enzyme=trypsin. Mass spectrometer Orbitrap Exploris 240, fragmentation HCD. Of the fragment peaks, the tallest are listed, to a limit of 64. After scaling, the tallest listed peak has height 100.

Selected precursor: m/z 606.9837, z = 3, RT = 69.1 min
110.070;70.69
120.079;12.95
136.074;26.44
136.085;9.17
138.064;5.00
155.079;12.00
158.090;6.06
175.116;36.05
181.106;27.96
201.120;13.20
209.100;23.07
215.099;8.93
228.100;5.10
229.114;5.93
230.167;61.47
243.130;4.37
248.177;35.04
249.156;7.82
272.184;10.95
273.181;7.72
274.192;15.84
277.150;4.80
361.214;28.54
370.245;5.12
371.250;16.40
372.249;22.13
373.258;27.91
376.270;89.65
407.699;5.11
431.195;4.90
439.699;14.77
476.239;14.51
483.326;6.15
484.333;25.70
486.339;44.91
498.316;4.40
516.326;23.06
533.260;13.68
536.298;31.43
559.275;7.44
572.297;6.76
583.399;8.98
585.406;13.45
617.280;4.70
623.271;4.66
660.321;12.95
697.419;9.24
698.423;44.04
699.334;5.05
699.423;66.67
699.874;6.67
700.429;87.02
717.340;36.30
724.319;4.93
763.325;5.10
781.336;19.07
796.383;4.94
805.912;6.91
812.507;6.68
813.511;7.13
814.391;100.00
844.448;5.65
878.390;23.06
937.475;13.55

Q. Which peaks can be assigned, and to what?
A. [(175.116, "y1 +R"), (361.214, "y3 +SV"), (476.239, "y4 +D"), (623.271, "y5 +M[Oxidation]"), (724.319, "y6 +T"), (781.336, "y7 +G"), (878.390, "y8 +P"), (439.699, "y8(2+)"), (158.090, "y1-17"), (559.275, "y5-64"), (660.321, "y6-64"), (717.340, "y7-64"), (763.325, "y7-18"), (814.391, "y8-64"), (407.699, "y8-64(2+)"), (230.167, "cleaved tag")]

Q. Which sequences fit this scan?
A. [TMT6plex]-AALVDLEPGTM[Oxidation]DSVR - 90%

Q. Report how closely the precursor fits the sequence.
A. We calculate m/z 606.9871, so the error is -5.7 ppm.

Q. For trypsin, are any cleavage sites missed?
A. Zero.